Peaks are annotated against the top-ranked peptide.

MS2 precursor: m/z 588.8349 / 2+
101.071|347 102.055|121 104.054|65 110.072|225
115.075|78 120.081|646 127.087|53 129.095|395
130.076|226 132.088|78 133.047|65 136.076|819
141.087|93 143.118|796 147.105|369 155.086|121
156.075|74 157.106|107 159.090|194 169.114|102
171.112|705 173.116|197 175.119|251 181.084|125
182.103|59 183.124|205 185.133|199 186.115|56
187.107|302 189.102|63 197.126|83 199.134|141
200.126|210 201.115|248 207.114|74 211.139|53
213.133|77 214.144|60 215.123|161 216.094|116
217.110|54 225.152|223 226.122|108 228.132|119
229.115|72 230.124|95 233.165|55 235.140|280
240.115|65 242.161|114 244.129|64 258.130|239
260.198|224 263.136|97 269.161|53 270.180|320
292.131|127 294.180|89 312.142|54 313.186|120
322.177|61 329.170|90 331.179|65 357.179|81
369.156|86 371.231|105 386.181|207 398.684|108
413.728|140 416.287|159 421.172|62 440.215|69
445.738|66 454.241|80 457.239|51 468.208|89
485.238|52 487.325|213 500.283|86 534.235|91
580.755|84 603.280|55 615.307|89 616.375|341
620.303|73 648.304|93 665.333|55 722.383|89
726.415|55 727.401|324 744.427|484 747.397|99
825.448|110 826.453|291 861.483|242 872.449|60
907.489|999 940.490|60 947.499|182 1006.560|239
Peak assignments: 101.071: Q immonium | 102.055: E immonium | 136.076: Y immonium | 143.118: a2 | 171.112: b2 | 260.198: y2 | 270.180: b3 | 357.179: int EAGV | 416.287: y4 | 421.172: int YQE | 445.738: y8-NH3++ | 487.325: y5 | 616.375: y6 | 726.415: y7-H2O | 727.401: y7-NH3 | 744.427: y7 | 907.489: y8 | 1006.560: y9
Peptide: GLVYQEAGVLK [confident, 99%]
Modifications: none | Monoisotopic mass: 1175.6550 Da | Residues the ladder does not order: G1-L2, G8-V9, L10-K11

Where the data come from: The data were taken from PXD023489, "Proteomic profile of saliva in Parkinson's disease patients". Sample source (organism): Homo sapiens. The study asks whether the salivary proteome differs between Parkinson's disease patients and age- and sex-matched healthy controls, as a potential source of biomarkers. Saliva from 24 patients and 15 controls was analysed by label-free LC-MS/MS, and upstream regulators were predicted. Conditions of this sample: material: saliva. Protein digestion was performed with trypsin. Measured on Q Exactive.